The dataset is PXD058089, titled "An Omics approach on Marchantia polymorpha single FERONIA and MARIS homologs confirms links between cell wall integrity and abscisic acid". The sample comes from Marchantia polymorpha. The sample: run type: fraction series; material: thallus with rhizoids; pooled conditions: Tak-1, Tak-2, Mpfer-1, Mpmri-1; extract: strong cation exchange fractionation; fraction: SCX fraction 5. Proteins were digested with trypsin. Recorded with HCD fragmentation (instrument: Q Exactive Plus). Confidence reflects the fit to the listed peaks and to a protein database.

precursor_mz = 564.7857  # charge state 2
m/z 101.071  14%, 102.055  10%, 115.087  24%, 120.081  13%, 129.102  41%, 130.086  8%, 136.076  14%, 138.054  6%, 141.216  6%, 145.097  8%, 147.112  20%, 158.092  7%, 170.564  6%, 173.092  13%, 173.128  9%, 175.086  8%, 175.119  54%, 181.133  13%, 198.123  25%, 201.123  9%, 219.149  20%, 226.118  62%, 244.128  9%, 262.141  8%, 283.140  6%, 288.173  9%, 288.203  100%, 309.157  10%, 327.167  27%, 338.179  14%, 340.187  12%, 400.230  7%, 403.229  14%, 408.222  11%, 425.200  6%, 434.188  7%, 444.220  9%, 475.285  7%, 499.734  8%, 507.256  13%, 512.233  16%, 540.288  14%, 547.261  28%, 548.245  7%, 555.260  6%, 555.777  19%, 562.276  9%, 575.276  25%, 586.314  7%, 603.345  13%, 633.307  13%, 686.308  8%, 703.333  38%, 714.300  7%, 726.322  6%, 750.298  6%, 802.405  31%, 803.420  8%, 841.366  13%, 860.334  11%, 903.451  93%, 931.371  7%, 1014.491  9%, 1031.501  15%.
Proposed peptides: {"PQTVQGDDIR": "99%"}
Modifications: none
Chemical formula: C46H77N15O18
Theoretical neutral mass: 1127.5571 Da
Precursor error: -0.2 ppm
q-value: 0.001
From protein: J domain-containing protein (AXG93_3825s1200, A0A176W839)
Residues: 276-285
Measured neutral mass: 1127.557 Da
Order not shown by the fragments: G6-D7
Annotated peaks:
y1	175.12
y2	288.20
y3	403.23
y5	575.28
y6	703.33
y7	802.41
y8	903.45
y9	1031.50
b2	226.12
b3	327.17
b8	841.37
y1-NH3	158.09
y6-NH3	686.31
y9-NH3	1014.49
y9-H2O^2+	507.26
b3-H2O	309.16
b4-H2O	408.22
a2	198.12
precursor-H2O^2+	555.78
internal TV-CO	173.13
internal TV	201.12
imm. Q	101.07